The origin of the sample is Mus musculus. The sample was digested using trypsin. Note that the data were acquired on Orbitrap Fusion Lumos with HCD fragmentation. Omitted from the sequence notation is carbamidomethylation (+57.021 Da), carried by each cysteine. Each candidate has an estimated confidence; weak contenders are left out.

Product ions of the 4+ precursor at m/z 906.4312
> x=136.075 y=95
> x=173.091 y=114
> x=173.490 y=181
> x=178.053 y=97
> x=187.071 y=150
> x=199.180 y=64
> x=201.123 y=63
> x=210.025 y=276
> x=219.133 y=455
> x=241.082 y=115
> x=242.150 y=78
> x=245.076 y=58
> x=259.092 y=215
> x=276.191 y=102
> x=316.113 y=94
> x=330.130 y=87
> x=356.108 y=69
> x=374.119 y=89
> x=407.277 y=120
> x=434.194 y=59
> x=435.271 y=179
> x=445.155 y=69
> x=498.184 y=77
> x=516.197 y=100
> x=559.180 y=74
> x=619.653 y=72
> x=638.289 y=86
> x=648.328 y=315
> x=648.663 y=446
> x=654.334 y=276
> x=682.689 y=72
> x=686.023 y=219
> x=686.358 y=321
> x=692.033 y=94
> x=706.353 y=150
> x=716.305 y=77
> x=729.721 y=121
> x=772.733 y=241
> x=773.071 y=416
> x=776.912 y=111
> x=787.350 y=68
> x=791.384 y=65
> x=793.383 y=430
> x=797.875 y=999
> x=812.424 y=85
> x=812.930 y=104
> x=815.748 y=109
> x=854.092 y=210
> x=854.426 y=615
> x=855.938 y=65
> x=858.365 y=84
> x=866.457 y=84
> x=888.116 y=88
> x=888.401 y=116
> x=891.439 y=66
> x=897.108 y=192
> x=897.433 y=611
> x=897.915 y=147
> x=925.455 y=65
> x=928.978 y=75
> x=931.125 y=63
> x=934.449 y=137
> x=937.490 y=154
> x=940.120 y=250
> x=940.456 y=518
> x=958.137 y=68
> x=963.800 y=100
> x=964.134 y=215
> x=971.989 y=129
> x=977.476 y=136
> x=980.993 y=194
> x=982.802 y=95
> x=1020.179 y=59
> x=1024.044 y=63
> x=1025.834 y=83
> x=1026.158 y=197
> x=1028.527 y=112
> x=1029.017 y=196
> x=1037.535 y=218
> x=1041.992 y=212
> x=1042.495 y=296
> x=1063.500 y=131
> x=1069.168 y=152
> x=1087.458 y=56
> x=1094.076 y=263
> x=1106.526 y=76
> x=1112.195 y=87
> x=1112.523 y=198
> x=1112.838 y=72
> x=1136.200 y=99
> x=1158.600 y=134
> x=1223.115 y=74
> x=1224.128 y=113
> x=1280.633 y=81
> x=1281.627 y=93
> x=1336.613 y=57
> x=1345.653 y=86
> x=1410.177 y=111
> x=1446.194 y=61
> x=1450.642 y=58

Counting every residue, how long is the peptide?
The peptide is 32 residues long.

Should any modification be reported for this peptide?
No modifications to list.

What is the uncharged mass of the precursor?
3621.696 Da; that is (m/z − 1.00728) times 4.

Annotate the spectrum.
mz,ion
219.133,y2
435.271,b4
776.912,b13++
812.424,b14++
855.938,b15++
937.490,b16++
980.993,b17++
654.334,b17+++
1037.535,b18++
692.033,b18+++
1094.076,b19++
729.721,b19+++
1158.600,b20++
772.733,b20+++
1223.115,b21++
815.748,b21+++
1280.633,b22++
854.092,b22+++
897.108,b23+++
940.120,b24+++
963.800,b25+++
982.802,b26+++
1025.834,b27+++
201.123,y2-H2O
716.305,y7-H2O
787.350,y8-H2O
928.978,b16-NH3++
971.989,b17-H2O++
1028.527,b18-H2O++
1029.017,b18-NH3++
199.180,a2
407.277,a4
316.113,GEE internal
330.130,EEA internal
356.108,EED-H2O internal
374.119,EED internal
445.155,DEEA internal
136.075,Imm-Y
773.071,b20+++ isotope
812.930,b14++ isotope
854.426,b22+++ isotope
940.456,b24+++ isotope
964.134,b25+++ isotope

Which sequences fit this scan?
LLAHPLQRPCQTHASYSLLEEDEEAGEEEATV
Match probability: 99%

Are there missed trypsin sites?
It has none.

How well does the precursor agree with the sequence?
Against the calculated m/z of 906.4296, the error is +1.8 ppm.

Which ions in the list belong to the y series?
y2.

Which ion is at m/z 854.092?
The peak at m/z 854.092 belongs to b22+++, i.e. the first 22 residues (LLAHPLQRPCQTHASYSLLEED), charge 3+.